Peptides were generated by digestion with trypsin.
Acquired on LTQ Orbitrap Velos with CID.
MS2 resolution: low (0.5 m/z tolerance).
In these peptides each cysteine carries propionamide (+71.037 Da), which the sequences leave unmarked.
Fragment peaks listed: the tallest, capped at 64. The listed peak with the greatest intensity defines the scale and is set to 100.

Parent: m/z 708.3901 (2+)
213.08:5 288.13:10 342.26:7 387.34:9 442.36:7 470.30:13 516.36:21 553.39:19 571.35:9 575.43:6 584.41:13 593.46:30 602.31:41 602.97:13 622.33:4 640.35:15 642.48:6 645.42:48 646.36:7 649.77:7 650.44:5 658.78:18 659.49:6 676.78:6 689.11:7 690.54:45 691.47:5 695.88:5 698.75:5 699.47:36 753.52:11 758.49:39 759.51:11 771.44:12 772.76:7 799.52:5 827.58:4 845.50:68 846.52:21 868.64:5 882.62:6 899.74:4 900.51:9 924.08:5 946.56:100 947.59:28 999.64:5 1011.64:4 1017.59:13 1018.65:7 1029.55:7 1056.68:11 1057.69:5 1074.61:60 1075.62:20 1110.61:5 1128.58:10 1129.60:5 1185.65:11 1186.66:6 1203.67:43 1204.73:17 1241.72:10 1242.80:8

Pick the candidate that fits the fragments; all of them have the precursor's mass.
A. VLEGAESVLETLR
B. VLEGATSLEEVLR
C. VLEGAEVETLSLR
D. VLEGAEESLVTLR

VLEGATSLEEVLR, option B. b and y ions with a match: 12 for A, 21 for B, 14 for C and 12 for D.

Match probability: 99%
Peak assignments:
213.08,b2
288.13,y2
342.26,b3
387.34,y3
442.36,a5
470.30,b5
516.36,y4
553.39,b6-H2O
571.35,b6
593.46,y11-H2O++
602.31,y11++
640.35,b7-H2O
645.42,y5
646.36,y5 isotope
658.78,y12++
699.47,prec-H2O++
753.52,b8-H2O
758.49,y6
759.51,y6 isotope
771.44,b8
827.58,y7-H2O
845.50,y7
846.52,y7 isotope
882.62,b9-H2O
900.51,b9
946.56,y8
947.59,y8 isotope
999.64,y9-H2O
1011.64,b10-H2O
1017.59,y9
1018.65,y9 isotope
1029.55,b10
1056.68,y10-H2O
1057.69,y10-H2O isotope
1074.61,y10
1075.62,y10 isotope
1110.61,b11-H2O
1128.58,b11
1129.60,b11 isotope
1185.65,y11-H2O
1203.67,y11
1204.73,y11 isotope
1241.72,b12
1242.80,b12 isotope